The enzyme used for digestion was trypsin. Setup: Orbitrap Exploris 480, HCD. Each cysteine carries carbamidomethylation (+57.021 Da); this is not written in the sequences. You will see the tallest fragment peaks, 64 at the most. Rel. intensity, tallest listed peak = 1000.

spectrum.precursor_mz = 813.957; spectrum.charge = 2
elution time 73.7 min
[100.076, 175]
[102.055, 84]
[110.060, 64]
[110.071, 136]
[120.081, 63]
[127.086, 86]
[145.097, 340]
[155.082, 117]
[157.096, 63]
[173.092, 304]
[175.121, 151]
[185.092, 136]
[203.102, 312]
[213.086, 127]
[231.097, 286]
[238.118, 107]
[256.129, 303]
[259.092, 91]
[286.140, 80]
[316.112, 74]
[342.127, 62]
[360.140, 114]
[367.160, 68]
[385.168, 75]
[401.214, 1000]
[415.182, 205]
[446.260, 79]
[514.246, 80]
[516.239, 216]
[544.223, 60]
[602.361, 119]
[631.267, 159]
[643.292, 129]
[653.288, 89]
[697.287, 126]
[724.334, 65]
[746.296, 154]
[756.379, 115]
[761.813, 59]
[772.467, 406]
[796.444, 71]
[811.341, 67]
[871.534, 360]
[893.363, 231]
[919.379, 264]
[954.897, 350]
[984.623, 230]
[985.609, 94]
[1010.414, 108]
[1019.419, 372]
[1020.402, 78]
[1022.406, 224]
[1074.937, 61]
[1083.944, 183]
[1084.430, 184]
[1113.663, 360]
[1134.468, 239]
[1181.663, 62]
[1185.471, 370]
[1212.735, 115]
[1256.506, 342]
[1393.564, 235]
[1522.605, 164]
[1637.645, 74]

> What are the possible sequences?
  VGEEVEIVGIRPTTK | 99%

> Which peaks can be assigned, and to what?
446.260 -> y(4) | 602.361 -> y(5) | 772.467 -> y(7) | 871.534 -> y(8) | 984.623 -> y(9) | 1113.663 -> y(10) | 1212.735 -> y(11) | 157.096 -> b(2) | 286.140 -> b(3) | 415.182 -> b(4) | 514.246 -> b(5) | 643.292 -> b(6) | 756.379 -> b(7) | 1181.663 -> b(11) | 316.112 -> int. GEE | 102.055 -> immonium E
Looks chimeric with: ATTEEASEVEHAYEFDDDPER/3 at m/z 814.01, with 173.092 -> b(2) | 401.214 -> y(3) | 516.239 -> y(4) | 631.267 -> y(5) | 746.296 -> y(6) | 893.363 -> y(7) | 1022.406 -> y(8) | 1185.471 -> y(9) | 1256.506 -> y(10) | 1393.564 -> y(11) | 1522.605 -> y(12)